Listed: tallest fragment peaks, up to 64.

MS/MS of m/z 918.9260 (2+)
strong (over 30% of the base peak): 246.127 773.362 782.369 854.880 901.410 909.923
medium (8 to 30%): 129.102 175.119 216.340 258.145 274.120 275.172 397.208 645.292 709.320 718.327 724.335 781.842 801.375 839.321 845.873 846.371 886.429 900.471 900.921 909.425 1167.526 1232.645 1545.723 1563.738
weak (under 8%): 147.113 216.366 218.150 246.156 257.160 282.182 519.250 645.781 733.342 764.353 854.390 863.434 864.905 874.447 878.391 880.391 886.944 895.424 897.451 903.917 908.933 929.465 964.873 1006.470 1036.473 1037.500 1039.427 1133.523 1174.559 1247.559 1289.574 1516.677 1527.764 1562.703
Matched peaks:
| m/z | ion |
|---|---|
| 147.113 | y1 +K |
| 275.172 | y2 +Q |
| 519.250 | y4 +ED |
| 801.375 | y7 +PAN |
| 929.465 | y8 +K |
| 1563.738 | y14 |
| 782.369 | y14++ |
| 274.120 | b2 +C(cam)I |
| 1036.473 | b9 |
| 1133.523 | b10 +P |
| 724.335 | b13++ +ANE |
| 1562.703 | b14 +D |
| 781.842 | b14++ |
| 845.873 | b15++ +Q |
| 129.102 | y1-H2O |
| 257.160 | y2-H2O |
| 258.145 | y2-NH3 |
| 1545.723 | y14-H2O |
| 773.362 | y14-H2O++ |
| 246.127 | a2 |
| 909.923 | prec-H2O++ |
| 282.182 | int IPA |
| 846.371 | b15++ iso1 |
Peptide: C(cam)IPALDSLKPANEDQK, carrying a calcium ion in place of two protons (+37.947 Da) at an undetermined site [good, 90%]
Organism: Mus musculus
Measured neutral mass: 1835.837 Da

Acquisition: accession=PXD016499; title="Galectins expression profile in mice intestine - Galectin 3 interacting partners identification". Source organism: Mus musculus. Sample details: strain: C57BL/6; material: jejunum enterocytes. The proteins were cleaved with trypsin. The peptide ions were fragmented by HCD.